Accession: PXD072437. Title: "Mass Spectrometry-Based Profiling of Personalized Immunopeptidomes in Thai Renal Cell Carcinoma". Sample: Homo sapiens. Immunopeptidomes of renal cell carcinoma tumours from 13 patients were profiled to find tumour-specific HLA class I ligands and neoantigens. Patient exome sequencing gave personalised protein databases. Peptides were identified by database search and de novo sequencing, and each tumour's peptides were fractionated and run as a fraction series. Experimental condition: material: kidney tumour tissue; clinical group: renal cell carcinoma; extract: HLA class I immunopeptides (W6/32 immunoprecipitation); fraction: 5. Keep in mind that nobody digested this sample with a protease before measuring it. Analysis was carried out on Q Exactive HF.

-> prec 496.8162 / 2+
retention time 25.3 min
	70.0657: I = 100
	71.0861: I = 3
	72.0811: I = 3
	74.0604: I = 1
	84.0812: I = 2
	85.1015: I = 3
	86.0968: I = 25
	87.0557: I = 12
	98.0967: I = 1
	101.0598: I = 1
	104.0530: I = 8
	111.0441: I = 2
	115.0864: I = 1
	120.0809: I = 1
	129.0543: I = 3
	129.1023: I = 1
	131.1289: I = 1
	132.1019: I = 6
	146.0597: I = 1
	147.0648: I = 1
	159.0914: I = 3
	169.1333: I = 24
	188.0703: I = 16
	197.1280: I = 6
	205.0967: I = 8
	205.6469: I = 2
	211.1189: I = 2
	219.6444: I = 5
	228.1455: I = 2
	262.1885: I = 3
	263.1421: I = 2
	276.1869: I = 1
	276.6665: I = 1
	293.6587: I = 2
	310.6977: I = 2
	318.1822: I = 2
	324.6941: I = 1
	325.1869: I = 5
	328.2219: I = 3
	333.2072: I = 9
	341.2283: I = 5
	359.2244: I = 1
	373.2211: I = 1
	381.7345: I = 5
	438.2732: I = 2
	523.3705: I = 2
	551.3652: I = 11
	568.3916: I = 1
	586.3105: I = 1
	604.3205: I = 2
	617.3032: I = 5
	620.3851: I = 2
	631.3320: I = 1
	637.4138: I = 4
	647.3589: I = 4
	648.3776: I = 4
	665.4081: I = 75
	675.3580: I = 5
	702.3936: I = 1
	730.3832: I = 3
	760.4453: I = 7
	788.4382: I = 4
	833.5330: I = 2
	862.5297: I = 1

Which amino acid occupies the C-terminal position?
Leucine or isoleucine, written L/I.

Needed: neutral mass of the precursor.
The expression (m/z − 1.00728) × 2 evaluates to 991.618 Da.

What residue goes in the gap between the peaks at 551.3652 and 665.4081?
Observed 114.0429, residue mass 114.0429, matched to asparagine (N).

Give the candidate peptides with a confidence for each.
ARIPLNPVL
Posterior probability: 99%

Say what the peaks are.
- Imm-P, 70.0657
- Imm-V, 72.0811
- Imm-L/I, 86.0968
- Imm-N, 87.0557
- y1, 132.1019
- int. PV-CO, 169.1333
- int. PV, 197.1280
- b2-NH3, 211.1189
- b4 2+, 219.6444
- b2, 228.1455
- b5 2+, 276.1869
- b6-NH3 2+, 324.6941
- int. PLN, 325.1869
- y3, 328.2219
- b6 2+, 333.2072
- b3, 341.2283
- b7-NH3 2+, 373.2211
- b7 2+, 381.7345
- int. IPLN, 438.2732
- a5, 523.3705
- b5, 551.3652
- a6, 637.4138
- b6-NH3, 648.3776
- b6, 665.4081

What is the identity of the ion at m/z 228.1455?
The signal at m/z 228.1455 corresponds to b2, namely the first 2 residues (AR), charge 1+.

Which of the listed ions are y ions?
y1 and y3.

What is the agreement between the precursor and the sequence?
The error is 0.0 ppm, given a calculated m/z of 496.8162.

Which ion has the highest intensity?
The identity of the m/z 70.0657 peak is Imm-P: the immonium ion of proline.